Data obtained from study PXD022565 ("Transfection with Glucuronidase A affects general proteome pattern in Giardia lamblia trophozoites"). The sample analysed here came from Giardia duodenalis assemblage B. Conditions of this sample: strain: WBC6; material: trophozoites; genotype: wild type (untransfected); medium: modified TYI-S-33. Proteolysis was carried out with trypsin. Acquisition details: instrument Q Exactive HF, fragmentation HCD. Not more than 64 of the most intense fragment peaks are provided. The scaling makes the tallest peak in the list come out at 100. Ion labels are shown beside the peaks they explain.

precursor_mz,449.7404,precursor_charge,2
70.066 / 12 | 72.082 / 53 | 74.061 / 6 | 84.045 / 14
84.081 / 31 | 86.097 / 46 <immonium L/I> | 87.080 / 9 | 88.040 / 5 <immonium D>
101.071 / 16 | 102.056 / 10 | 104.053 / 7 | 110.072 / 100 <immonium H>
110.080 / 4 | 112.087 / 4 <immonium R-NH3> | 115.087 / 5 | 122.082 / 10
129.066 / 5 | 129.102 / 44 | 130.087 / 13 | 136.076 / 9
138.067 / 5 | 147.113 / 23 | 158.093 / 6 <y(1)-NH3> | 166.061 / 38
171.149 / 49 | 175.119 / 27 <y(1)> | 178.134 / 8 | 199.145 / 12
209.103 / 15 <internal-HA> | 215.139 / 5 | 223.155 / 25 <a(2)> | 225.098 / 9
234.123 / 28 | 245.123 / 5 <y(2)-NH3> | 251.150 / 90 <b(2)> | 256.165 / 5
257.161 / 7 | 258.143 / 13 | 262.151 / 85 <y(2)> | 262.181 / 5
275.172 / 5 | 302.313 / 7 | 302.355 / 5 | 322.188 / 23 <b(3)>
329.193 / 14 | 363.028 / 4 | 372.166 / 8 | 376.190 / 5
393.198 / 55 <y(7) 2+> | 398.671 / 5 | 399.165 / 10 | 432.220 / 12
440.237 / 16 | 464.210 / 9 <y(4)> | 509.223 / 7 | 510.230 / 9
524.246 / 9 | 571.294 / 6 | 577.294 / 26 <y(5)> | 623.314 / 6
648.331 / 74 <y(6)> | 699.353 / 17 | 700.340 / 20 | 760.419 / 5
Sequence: LHALSDSR
Est. probability: 0.99
PTMs: none
Monoisotopic mass: 897.4668 Da
Matched intensity: 49%